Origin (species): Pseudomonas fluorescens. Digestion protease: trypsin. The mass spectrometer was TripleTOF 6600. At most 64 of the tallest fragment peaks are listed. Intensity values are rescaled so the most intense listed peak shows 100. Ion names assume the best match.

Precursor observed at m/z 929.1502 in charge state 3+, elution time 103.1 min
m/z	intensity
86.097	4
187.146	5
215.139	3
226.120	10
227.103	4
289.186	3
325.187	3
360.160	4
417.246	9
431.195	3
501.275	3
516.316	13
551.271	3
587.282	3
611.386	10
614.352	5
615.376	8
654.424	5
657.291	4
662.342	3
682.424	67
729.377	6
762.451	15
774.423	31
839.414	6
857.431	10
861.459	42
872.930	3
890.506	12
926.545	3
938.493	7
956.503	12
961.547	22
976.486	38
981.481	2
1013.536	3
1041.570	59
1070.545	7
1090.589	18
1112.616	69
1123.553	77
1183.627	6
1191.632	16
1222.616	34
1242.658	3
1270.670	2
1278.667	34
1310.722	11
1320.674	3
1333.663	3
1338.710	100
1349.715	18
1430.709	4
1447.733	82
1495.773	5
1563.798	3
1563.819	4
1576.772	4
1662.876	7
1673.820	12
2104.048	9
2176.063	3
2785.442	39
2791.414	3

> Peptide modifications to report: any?
No, nothing to report.

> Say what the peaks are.
m/z 774.423: y6
m/z 861.459: y7 +S
m/z 976.486: y8 +D
m/z 1123.553: y9 +F
m/z 1222.616: y10 +V
m/z 1447.733: y12 +PQ
m/z 1576.772: y13 +E
m/z 1673.820: y14 +P
m/z 872.930: y15(2+) +A
m/z 839.414: y22(3+)
m/z 611.386: b5
m/z 682.424: b6 +A
m/z 926.545: b8 +PF
m/z 1041.570: b9 +D
m/z 1112.616: b10 +A
m/z 1338.710: b12 +PE
m/z 1563.819: b14 +PQ
m/z 1662.876: b15 +V
m/z 1333.663: y11-NH3
m/z 1430.709: y12-NH3
m/z 762.451: b7-NH3
m/z 1320.674: b12-H2O
m/z 2785.442: parent
m/z 226.120: internal-PQ
m/z 227.103: internal-PE
m/z 325.187: internal-PQV
m/z 431.195: internal-APFD
m/z 587.282: internal-PQVFD
m/z 657.291: internal-PFDAPE
m/z 86.097: L/I immonium

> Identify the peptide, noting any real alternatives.
LRDLLAPFDAPEPQVFDSPLQNFR
Chance of being right: 0.99